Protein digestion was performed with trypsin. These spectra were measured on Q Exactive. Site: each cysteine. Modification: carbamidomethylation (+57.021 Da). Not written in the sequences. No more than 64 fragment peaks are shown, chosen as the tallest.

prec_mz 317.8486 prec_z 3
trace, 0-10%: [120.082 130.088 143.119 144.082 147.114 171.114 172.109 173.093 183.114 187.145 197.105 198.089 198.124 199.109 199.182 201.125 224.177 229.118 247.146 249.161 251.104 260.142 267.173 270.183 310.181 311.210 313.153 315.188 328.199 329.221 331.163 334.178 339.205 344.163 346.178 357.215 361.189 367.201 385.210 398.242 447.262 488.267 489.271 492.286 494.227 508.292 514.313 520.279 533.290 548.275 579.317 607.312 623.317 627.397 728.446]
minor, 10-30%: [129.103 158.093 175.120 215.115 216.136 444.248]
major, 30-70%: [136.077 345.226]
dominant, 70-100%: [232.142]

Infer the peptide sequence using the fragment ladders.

Since the precursor at m/z 317.8486 has charge 3+, its neutral mass is 950.524 Da.

Stepping through the y ions from the C-terminus, beginning from water plus a proton (19.018):
y1 175.120: +156.102 = R
y2 232.142: +57.022 = G
y3 345.226: +113.084 = L/I
y4 508.292: +163.066 = Y
y5 623.317: +115.025 = D
Last y ion to MH+: 328.21 = an open gap

b series, N-terminal end first, starting from the mass of a proton (1.007):
b2 216.136: +215.129 = a gap consistent with K + S
b3 329.221: +113.085 = L/I
b4 444.248: +115.027 = D
b5 607.312: +163.064 = Y
Taking water and the last b ion from MH+ leaves 326.21 = an open gap

From these steps alone: <215.129>LDYLGR. L is written for L/I.

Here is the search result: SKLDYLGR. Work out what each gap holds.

SK accounts for the 215.129 gap (calc. 215.127).
Peptide mass: 950.519 Da (calculated).

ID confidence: almost certain, 98%
Ion assignments: y1 (175.12), y2 (232.14), y3 (345.23), y4 (508.29), y5 (623.32), b2 (216.14), b3 (329.22), b4 (444.25), b5 (607.31), y1-NH3 (158.09), y2-NH3 (215.12), y3-NH3 (328.20), b2-H2O (198.12), b2-NH3 (199.11), b3-H2O (311.21), a5 (579.32), LG-CO internal (143.12), LG internal (171.11), LD-CO internal (201.13), LD internal (229.12), YLG internal (334.18), KLD internal (357.22), KLDY internal (520.28), imm(Y) (136.08)